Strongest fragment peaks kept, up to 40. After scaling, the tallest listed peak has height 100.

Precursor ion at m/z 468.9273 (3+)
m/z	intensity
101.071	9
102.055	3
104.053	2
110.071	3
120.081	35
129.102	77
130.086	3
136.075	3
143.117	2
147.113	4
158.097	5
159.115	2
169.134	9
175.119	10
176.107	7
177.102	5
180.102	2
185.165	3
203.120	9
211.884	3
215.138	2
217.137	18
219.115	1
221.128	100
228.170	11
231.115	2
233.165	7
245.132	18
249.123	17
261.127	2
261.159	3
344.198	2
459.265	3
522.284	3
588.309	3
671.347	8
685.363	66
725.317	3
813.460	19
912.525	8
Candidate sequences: not identified
Precursor neutral mass: 1403.760 Da

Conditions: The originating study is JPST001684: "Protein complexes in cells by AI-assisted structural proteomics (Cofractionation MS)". Source organism: Bacillus subtilis subsp. subtilis str. 168. Sample conditions: strain: 168. The digestion used trypsin. Recorded on Q Exactive.